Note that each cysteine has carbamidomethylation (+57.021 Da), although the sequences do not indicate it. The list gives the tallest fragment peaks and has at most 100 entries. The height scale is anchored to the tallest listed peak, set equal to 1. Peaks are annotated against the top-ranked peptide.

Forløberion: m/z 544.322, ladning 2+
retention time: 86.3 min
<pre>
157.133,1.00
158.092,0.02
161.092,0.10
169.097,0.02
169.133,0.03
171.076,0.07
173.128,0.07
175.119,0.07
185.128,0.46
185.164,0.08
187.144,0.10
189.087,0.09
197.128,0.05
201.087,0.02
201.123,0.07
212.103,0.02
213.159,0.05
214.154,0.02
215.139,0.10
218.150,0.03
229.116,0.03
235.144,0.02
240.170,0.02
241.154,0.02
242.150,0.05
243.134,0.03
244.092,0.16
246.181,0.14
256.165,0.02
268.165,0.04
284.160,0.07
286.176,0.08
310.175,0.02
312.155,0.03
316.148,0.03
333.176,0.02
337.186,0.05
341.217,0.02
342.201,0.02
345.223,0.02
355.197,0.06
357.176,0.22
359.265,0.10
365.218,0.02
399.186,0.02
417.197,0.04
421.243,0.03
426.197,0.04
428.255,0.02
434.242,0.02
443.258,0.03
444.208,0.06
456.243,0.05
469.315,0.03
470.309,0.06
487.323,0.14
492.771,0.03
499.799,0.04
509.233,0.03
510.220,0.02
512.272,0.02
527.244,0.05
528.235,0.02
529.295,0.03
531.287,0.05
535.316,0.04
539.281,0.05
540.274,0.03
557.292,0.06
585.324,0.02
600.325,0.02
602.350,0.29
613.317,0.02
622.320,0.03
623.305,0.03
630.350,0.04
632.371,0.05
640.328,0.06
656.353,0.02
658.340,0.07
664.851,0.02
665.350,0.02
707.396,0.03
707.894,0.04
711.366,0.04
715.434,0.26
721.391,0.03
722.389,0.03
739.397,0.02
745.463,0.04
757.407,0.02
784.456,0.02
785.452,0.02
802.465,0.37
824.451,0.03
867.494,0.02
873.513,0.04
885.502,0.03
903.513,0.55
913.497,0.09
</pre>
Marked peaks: 246.18 -> y2, 359.27 -> y3, 487.32 -> y4, 602.35 -> y5, 715.43 -> y6, 802.47 -> y7, 903.51 -> y8, 185.13 -> b2, 286.18 -> b3, 469.32 -> y4-H2O, 585.32 -> y5-NH3, 784.46 -> y7-H2O, 885.50 -> y8-H2O, 443.26 -> y8-H2O++, 499.80 -> y9-H2O++, 268.17 -> b3-H2O, 355.20 -> b4-H2O, 711.37 -> b7-H2O, 824.45 -> b8-H2O, 157.13 -> a2, 535.32 -> precursor-H2O++, 161.09 -> internal TS-CO, 171.08 -> internal TS-H2O, 173.13 -> internal SI-CO, 185.16 -> internal LV-CO, 187.14 -> internal LT-CO, 189.09 -> internal TS, 197.13 -> internal LT-H2O, 201.12 -> internal SI, 213.16 -> internal LV, 214.15 -> internal QL-CO, 215.14 -> internal LT, 229.12 -> internal ID, 242.15 -> internal QL, 244.09 -> internal DQ, 316.15 -> internal SID, 341.22 -> internal QLV, 357.18 -> internal IDQ, 417.20 -> internal TSID, 444.21 -> internal SIDQ, 456.24 -> internal DQLV
Best hit: ALTSIDQLVK (prob. 99%)
Modified residues: none
Formula: C48H86N12O16
Monoisotopic mass: 1086.6285 Da
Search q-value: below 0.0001
Source protein: Isoleucine--tRNA ligase (ileS, Q5LNR7)
Protein positions: 472-481
Species: Ruegeria pomeroyi

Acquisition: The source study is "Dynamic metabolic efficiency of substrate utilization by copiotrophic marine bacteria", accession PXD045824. Organisms in this study: Alteromonas macleodii and Ruegeria pomeroyi DSS-3. Sample conditions: strain: DSS-3; material: cells; medium: glucose + acetate. The proteins underwent trypsin digestion. Mass spectrometer: Orbitrap Fusion.